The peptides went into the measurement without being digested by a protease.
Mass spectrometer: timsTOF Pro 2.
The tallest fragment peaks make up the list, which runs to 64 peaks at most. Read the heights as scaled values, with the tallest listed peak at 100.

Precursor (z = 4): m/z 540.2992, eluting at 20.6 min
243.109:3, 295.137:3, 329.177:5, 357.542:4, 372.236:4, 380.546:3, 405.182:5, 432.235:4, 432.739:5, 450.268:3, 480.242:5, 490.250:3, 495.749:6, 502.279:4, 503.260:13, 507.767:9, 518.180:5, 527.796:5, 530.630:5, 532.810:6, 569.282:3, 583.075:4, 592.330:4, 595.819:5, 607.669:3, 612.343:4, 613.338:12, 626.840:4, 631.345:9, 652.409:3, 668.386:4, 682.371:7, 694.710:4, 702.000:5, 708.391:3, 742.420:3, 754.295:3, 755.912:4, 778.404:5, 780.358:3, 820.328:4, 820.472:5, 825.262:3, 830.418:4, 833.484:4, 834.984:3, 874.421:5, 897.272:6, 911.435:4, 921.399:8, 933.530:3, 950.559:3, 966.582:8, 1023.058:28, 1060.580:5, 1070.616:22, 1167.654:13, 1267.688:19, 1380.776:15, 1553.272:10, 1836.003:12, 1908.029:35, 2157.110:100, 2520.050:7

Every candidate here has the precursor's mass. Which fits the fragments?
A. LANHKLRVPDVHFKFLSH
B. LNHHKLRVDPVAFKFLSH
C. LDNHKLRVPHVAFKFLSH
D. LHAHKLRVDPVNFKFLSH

Chosen: D (LHAHKLRVDPVNFKFLSH). Matched b and y ions stand at 10 for A, 10 for B, 8 for C and 12 for D.

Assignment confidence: 0.99
Explained peaks: 243.109: y2 | 503.260: y4 | 631.345: y5 | 778.404: y6 | 1908.029: y16 | 1023.058: y17^2 | 682.371: y17^3 | 1070.616: b9 | 357.542: b9^3 | 1167.654: b10 | 1380.776: b12 | 668.386: b17^3 | 613.338: y5-H2O | 874.421: y7-H2O | 755.912: b13-NH3^2